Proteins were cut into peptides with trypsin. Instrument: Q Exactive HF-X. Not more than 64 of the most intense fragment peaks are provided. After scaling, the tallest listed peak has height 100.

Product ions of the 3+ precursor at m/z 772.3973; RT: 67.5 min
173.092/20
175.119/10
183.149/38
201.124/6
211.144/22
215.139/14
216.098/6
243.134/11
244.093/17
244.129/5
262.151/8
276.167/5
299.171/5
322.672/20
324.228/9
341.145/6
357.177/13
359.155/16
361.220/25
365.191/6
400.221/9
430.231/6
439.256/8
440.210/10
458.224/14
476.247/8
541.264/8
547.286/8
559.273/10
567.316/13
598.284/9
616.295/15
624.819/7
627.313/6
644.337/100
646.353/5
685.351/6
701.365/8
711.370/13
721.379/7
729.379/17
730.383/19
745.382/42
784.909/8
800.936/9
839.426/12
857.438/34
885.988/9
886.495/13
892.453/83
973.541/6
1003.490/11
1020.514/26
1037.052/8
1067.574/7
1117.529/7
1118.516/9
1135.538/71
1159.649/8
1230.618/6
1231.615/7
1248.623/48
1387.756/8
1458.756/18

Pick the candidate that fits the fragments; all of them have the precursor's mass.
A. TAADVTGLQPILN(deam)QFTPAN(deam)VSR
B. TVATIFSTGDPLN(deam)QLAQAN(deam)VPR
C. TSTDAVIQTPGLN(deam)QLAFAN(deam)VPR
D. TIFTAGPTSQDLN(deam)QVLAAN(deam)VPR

Best fit: A

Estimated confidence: very high
Assigned peaks: 644.337 -> y6 | 892.453 -> y8 | 1135.538 -> y10 | 1248.623 -> y11 | 745.382 -> y7 | 183.149 -> internal PI-CO | 857.438 -> b9 | 1020.514 -> y9 | 361.220 -> y3 | 211.144 -> internal PI | 173.092 -> b2 | 322.672 -> y6++ | 1458.756 -> y13 | 729.379 -> b8 | 244.093 -> internal N(deam)Q | 359.155 -> b4 | 616.295 -> b7 | 458.224 -> b5 | 357.177 -> internal LN(deam)Q | 711.370 -> b8-H2O | 567.316 -> internal PILN(deam)Q | 839.426 -> b9-H2O | 1003.490 -> y9-NH3 | 559.273 -> b6 | 175.119 -> y1 | 440.210 -> b5-H2O | 324.228 -> internal PIL | 1118.516 -> y10-NH3 | 400.221 -> internal TGLQ | 598.284 -> b7-H2O | 541.264 -> b6-H2O | 439.256 -> internal PILN(deam) | 547.286 -> y5 | 784.909 -> y14-H2O++ | 476.247 -> y4 | 262.151 -> y2 | 1067.574 -> b11 | 624.819 -> y11++ | 1231.615 -> y11-H2O isotope | 1117.529 -> y10-H2O | 201.124 -> internal VT | 341.145 -> b4-H2O | 216.098 -> internal N(deam)Q-CO | 430.231 -> a5 | 627.313 -> y6-NH3 | 1230.618 -> y11-H2O | 244.129 -> b3 | 299.171 -> internal GLQ